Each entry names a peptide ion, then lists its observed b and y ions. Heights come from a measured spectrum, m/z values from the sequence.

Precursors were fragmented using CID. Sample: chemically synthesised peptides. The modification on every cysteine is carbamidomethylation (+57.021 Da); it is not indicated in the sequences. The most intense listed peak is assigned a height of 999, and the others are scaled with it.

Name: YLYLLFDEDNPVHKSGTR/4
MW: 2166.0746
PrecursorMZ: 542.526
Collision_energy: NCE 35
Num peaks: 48
167.098 1 y3++
175.119 1 y1+
183.443 1 y5+++
210.614 1 y4++
229.130 1 y6+++
262.152 1 y7+++
274.661 3 y5++
276.167 1 y2+
277.155 100 b2+
294.503 3 y8+++
332.518 7 y9+++
343.191 5 y6++
370.860 4 y10+++
413.874 5 y11+++
420.220 5 y4+
440.218 28 b3+
441.251 30 y8++
452.216 37 y12+++
498.273 31 y9++
501.239 87 y13+++
548.315 2 y5+
553.302 21 b4+
555.786 45 y10++
576.629 88 y15+++
612.305 6 b15+++
620.307 34 y11++
631.312 999 b16+++
664.995 1 b17+++
666.386 43 b5+
668.678 63 y17+++
677.821 150 y12++
685.374 2 y6+
751.355 90 y13++
784.442 1 y7+
807.897 103 y14++
810.391 2 b13++
813.455 9 b6+
874.438 1 b14++
881.495 1 y8+
928.482 3 b7+
946.465 1 b16++
995.538 1 y9+
996.989 1 b17++
1002.513 1 y17++
1057.524 1 b8+
1172.551 1 b9+
1286.594 1 b10+
1619.774 1 b13+

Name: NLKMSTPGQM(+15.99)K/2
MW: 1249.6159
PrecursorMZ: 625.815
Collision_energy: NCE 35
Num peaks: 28
228.134 77 b2+
288.644 4 y5++
294.148 63 y2+
338.178 21 b6++
339.168 78 y6++
356.229 65 b3+
382.684 9 y7++
415.215 19 b8++
422.207 12 y3+
448.204 62 y8++
479.228 54 y4+
479.245 54 b9++
487.270 321 b4+
512.252 999 y9++
552.762 67 b10++
568.794 212 y10++
574.302 185 b5+
576.281 768 y5+
675.349 277 b6+
677.329 185 y6+
764.361 589 y7+
772.402 8 b7+
829.424 45 b8+
895.401 980 y8+
957.482 90 b9+
1023.496 235 y9+
1104.518 94 b10+
1136.580 5 y10+

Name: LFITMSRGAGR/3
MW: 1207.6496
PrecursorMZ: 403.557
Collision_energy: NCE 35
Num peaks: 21
152.092 1 y3++
175.119 3 y1+
180.603 1 y4++
258.654 2 y5++
261.160 138 b2+
302.170 13 y6++
303.178 1 y3+
360.199 11 y4+
367.690 27 y7++
374.244 21 b3+
418.214 183 y8++
425.236 9 b7++
453.747 1 b8++
475.292 999 b4+
489.265 2 b9++
516.300 1 y5+
548.290 62 y10++
603.332 1 y6+
606.332 1 b5+
693.364 1 b6+
734.373 1 y7+

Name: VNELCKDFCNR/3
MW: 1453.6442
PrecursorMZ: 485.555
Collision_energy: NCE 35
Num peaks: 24
175.119 5 y1+
214.119 162 b2+
225.100 10 y3++
289.162 45 y2+
298.634 29 y4++
343.161 102 b3+
356.148 7 y5++
372.689 6 b6++
449.193 160 y3+
456.245 45 b4+
503.737 29 b8++
556.752 8 y8++
583.752 6 b9++
596.261 73 y4+
616.276 12 b5+
621.274 999 y9++
640.774 3 b10++
678.295 834 y10++
711.288 52 y5+
744.371 6 b6+
839.383 7 y6+
859.398 11 b7+
999.414 2 y7+
1006.466 2 b8+

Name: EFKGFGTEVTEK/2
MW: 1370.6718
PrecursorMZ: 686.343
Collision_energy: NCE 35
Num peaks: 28
276.155 39 y2+
277.118 16 b2+
377.203 110 y3+
382.195 3 y7++
384.190 2 b7++
405.213 36 b3+
448.711 1 b8++
462.235 54 b4+
476.271 129 y4+
498.245 2 b9++
548.288 683 y10++
548.769 683 b10++
605.314 58 y5+
609.303 92 b5+
613.290 21 b11++
621.822 830 y11++
666.325 16 b6+
706.362 59 y6+
763.383 408 y7+
767.372 14 b7+
896.415 33 b8+
910.452 219 y8+
967.473 999 y9+
995.483 35 b9+
1095.568 70 y10+
1096.531 38 b10+
1225.573 85 b11+
1242.636 3 y11+